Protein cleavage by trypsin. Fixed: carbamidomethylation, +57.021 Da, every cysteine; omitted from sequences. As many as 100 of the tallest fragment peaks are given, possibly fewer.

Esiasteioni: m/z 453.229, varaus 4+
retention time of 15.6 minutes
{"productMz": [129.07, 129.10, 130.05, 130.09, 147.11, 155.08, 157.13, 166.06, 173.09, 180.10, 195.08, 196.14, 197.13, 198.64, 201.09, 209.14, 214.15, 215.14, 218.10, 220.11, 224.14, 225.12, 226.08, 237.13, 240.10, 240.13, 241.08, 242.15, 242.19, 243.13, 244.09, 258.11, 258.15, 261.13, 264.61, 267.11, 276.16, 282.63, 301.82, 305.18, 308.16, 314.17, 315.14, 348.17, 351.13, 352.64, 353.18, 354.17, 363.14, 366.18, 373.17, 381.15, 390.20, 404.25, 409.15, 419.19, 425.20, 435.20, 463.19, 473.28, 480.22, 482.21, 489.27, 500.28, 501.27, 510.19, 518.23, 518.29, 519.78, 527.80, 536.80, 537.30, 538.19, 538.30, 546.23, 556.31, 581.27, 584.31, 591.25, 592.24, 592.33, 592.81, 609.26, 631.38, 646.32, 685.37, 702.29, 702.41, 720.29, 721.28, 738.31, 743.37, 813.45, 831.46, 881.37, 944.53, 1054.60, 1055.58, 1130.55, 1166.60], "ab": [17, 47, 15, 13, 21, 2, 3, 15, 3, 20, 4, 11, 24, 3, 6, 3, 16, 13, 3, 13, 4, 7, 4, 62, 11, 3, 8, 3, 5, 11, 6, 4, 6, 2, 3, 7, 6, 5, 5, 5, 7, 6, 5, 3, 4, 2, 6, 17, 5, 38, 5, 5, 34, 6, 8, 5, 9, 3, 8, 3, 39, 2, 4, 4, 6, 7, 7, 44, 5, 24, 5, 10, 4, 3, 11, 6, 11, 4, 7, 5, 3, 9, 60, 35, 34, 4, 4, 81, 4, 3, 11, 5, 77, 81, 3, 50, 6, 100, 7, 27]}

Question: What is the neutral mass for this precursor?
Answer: Computed: 1808.887 Da. Method: (m/z − 1.00728) × 4.

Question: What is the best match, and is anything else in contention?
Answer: VHENEEQIEALKNEK 0.99

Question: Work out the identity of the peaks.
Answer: 1055.58 (y9-17); 702.41 (y6); 831.46 (y7); 813.45 (y7-18); 237.13 (b2); 609.26 (b5); 944.53 (y8); 129.10 (y1-18); 518.29 (y4); 480.22 (b4); 366.18 (b3); 631.38 (y5); 390.20 (y3); 527.80 (y9-18^2+); 147.11 (y1); 214.15 (internal QI-28); 215.14 (internal IE-28); 130.09 (y1-17); 738.31 (b6); 240.10 (internal EQ-18); 581.27 (a5); 243.13 (internal IE); 592.81 (y10-17^2+); 463.19 (b4-17); 510.19 (internal HENE); 267.11 (internal HE); 225.12 (internal IE-18); 591.25 (b5-18); 276.16 (y2); 258.15 (y2-18); 244.09 (internal EN); 314.17 (internal IEA); 1054.60 (y9-18); 501.27 (y4-17); 201.09 (internal EA); 242.19 (internal LK); 592.24 (b5-17); 381.15 (internal HEN); 536.80 (y9^2+); 373.17 (y3-17); 363.14 (internal HEN-18); 500.28 (y4-18); 258.11 (internal EQ); 226.08 (internal EN-18); 720.29 (b6-18); 173.09 (internal EA-28); 242.15 (internal QI); 721.28 (b6-17); 209.14 (a2); 348.17 (b3-18)

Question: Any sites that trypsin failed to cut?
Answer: Yes, 1: after K12.